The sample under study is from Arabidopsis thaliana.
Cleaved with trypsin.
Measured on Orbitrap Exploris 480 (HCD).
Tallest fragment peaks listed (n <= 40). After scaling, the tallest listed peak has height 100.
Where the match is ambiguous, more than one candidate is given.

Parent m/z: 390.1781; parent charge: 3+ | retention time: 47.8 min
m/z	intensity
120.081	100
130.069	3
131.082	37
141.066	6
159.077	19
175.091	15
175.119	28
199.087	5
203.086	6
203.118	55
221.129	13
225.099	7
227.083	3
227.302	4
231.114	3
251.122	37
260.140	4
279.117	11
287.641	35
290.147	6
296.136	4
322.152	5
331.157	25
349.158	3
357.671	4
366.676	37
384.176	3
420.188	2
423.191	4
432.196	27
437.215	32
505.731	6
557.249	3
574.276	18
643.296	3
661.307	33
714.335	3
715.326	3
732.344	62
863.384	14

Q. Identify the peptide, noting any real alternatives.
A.
1) GTFMASHFDR [99%]

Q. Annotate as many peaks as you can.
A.
imm(F): 120.08
a2+: 131.08
b2-H2O+: 141.07
b2+: 159.08
MA-CO internal: 175.09
y1+: 175.12
MA internal: 203.09
SH internal: 225.10
FM-CO internal: 251.12
FM internal: 279.12
y4++: 287.64
y2+: 290.15
ASH internal: 296.14
y5-H2O++: 322.15
y5++: 331.16
y6-H2O++: 357.67
y6++: 366.68
parent-H2O+++: 384.18
y3-NH3+: 420.19
y7-H2O++: 423.19
y7++: 432.20
y3+: 437.22
y8++: 505.73
y4-NH3+: 557.25
y4+: 574.28
y5-H2O+: 643.30
y5+: 661.31
y6-H2O+: 714.34
y6+: 732.34
y7+: 863.38

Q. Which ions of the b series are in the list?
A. b2.

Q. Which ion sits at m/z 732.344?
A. m/z 732.344 is labelled y6+, which refers to the last 6 residues (ASHFDR), charge 1+.

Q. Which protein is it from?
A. Ubiquitin-ribosomal protein eS31z fusion protein (RPS27AA, P59271), residues 129 to 138 (not unique: other genes encoding it, 2).